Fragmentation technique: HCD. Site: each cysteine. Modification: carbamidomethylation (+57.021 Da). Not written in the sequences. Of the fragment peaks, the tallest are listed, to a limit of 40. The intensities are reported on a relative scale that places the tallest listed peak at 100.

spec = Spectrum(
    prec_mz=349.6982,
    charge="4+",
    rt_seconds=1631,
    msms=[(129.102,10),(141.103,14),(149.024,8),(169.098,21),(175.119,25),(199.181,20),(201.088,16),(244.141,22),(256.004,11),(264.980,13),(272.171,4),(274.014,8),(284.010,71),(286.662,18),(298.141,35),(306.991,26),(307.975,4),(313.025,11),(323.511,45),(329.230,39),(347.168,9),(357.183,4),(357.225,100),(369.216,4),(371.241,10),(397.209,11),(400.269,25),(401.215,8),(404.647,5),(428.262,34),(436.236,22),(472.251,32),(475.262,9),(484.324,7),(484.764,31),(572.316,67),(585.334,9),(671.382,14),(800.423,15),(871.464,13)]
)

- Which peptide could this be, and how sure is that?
  - RSLAPAEVPKGDR (99%)

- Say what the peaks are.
  175.119 y1 | 347.168 y3 | 475.262 y4 | 572.316 y5 | 286.662 y5++ | 671.382 y6 | 800.423 y7 | 871.464 y8 | 436.236 y8++ | 484.764 y9++ | 323.511 y9+++ | 244.141 b2 | 357.225 b3 | 428.262 b4 | 329.230 a3 | 400.269 a4 | 141.103 internal AP-CO | 169.098 internal AP | 201.088 internal AE | 298.141 internal PAE | 369.216 internal SLAP | 397.209 internal PAEV

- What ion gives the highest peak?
  m/z 357.225 is identified as b3, representing the first 3 residues (RSL), charge 1+.

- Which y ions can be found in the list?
  y1, y3, y4, y5, y6, y7, y8 and y9.

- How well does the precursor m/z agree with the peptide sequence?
  The expected m/z is 349.6980, making the error +0.5 ppm.

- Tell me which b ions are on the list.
  b2, b3 and b4.